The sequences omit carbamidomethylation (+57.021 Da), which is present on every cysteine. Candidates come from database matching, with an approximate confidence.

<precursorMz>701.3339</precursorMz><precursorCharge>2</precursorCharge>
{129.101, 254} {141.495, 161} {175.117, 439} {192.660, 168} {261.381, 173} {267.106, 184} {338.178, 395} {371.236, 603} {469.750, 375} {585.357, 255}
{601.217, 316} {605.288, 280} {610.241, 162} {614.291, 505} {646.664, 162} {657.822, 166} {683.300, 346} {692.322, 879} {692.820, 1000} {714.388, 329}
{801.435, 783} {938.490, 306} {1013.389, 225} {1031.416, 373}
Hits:
1. SSSSDHSETIPVR (near certain)
Chemical formula: C56H92N18O24
Calculated monoisotopic mass: 1400.6532 Da
Precursor mass error: +0.0 ppm
Organism: Caenorhabditis elegans
Measured neutral mass: 1400.653 Da
Stretches of unproven order: S3-D5, S7-I10, P11-V12
Ion assignments: y1 = 175.117, y3 = 371.236, y8^2+ = 469.750, b6 = 601.217, y11-H2O^2+ = 605.288, y11^2+ = 614.291, precursor-H2O^2+ = 692.322, precursor-H2O^2+ isotope = 692.820, y7 = 801.435, y8 = 938.490, b10 = 1031.416

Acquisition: Sample organism: Caenorhabditis elegans. Proteolytic enzyme: trypsin. Recorded with HCD fragmentation (instrument: Orbitrap Exploris 480).